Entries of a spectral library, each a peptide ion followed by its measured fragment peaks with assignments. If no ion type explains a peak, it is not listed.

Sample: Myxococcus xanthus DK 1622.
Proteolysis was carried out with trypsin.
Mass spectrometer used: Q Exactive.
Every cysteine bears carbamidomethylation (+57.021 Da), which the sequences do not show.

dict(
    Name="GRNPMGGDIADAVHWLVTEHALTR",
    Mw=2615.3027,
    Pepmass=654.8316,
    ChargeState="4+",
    mz=[246.091, 299.176, 322.187, 328.172, 389.251, 414.223, 454.914, 460.289, 556.265, 597.344, 681.871, 696.330, 709.368, 726.388, 785.336, 824.433, 827.435, 845.915, 859.948, 898.423, 926.506, 1010.501, 1039.591, 1084.483, 1155.522, 1225.674, 1254.590],
    int=[9, 23, 9, 33, 20, 11, 15, 42, 16, 33, 36, 17, 32, 9, 100, 18, 38, 10, 24, 14, 22, 9, 35, 15, 12, 21, 14],
    label=["int(MGG)", "y5++", "int(HAL)", "b3", "y3", "y7++", "y11+++", "y4", "b5", "y5", "y11++", "b14++", "y6-NH3", "y6", "b8", "y14++", "y7", "b16++", "y15++", "b9", "y8", "b19++", "y9", "b11", "b12", "y10", "b13"]
)
Assignment confidence: 0.99

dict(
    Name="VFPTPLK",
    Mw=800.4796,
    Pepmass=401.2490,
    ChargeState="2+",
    mz=[70.066, 72.082, 74.061, 84.081, 86.097, 120.081, 129.102, 130.086, 147.113, 171.113, 181.097, 183.149, 199.107, 211.144, 217.133, 219.149, 242.187, 245.128, 247.144, 260.197, 278.178, 339.239, 344.197, 357.250, 409.245, 458.297, 537.339, 555.351, 702.420],
    int=[48, 81, 3, 7, 76, 100, 14, 7, 25, 6, 4, 8, 7, 10, 6, 81, 3, 5, 13, 20, 12, 3, 3, 56, 5, 7, 10, 29, 3],
    label=["Imm-P", "Imm-V", "Imm-T", "Imm-K-NH3", "Imm-L/I", "Imm-F", "y1-H2O", "y1-NH3", "y1", "int(PT-CO)", "int(PT-H2O)", "int(PL-CO)", "int(PT)", "int(PL)", "int(FP-CO)", "a2", "y2-H2O", "int(FP)", "b2", "y2", "y5++", "y3-H2O", "b3", "y3", "int(PTPL)", "y4", "y5-H2O", "y5", "y6"]
)
Assignment confidence: 0.99

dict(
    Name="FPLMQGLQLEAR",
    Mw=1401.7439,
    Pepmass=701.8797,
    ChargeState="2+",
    mz=[101.072, 102.056, 104.054, 120.081, 143.118, 158.093, 171.113, 175.119, 183.149, 186.088, 211.144, 217.134, 245.129, 246.156, 260.107, 342.183, 358.213, 375.199, 461.260, 470.244, 488.281, 489.249, 589.318, 616.341, 617.318, 628.346, 729.424, 786.447, 914.506, 1028.524, 1045.547, 1157.613, 1158.630],
    int=[19, 11, 14, 90, 9, 8, 9, 49, 49, 12, 61, 72, 82, 38, 8, 17, 47, 13, 9, 12, 10, 14, 11, 19, 10, 48, 15, 92, 86, 7, 100, 10, 67],
    label=["Imm-Q", "Imm-E", "Imm-M", "Imm-F", "int(GL-CO)", "y1-NH3", "int(GL)", "y1", "int(PL-CO)", "int(QG)", "int(PL)", "a2", "b2", "y2", "int(MQ)", "int(PLM)", "b3", "y3", "a4", "int(PLMQ)", "y4", "b4", "a5", "y5", "b5", "y11++", "y6", "y7", "y8", "y9-NH3", "y9", "b10", "y10"]
)
Assignment confidence: 0.99

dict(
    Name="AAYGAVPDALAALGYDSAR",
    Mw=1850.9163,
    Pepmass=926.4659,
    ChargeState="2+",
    mz=[136.076, 171.113, 175.119, 197.128, 213.087, 221.092, 228.135, 284.124, 292.129, 306.145, 327.202, 333.189, 335.171, 363.166, 391.199, 397.208, 406.208, 434.201, 462.236, 468.242, 505.279, 533.269, 611.273, 660.333, 668.298, 781.388, 852.422, 923.456, 1036.550, 1107.578, 1222.599, 1301.641, 1302.639, 1319.659, 1418.722, 1489.756, 1546.769],
    int=[10, 1, 6, 3, 1, 3, 6, 4, 12, 1, 3, 9, 2, 11, 2, 3, 15, 24, 4, 2, 8, 4, 1, 1, 7, 5, 7, 7, 4, 11, 2, 2, 3, 100, 6, 2, 2],
    label=["Imm-Y", "int(AV)", "y1", "int(VP)", "int(PD)", "int(YG)", "int(GAV)", "int(PDA)", "int(AYG)", "b3", "int(ALAA)", "y3", "a4", "b4", "int(YGAV)", "int(PDAL)", "a5", "b5", "y9++", "int(PDALA)", "a6", "b6", "y5", "y13++", "y6", "y7", "y8", "y9", "y10", "y11", "y12", "y13-H2O", "y13-NH3", "y13", "y14", "y15", "y16"]
)
Assignment confidence: 0.99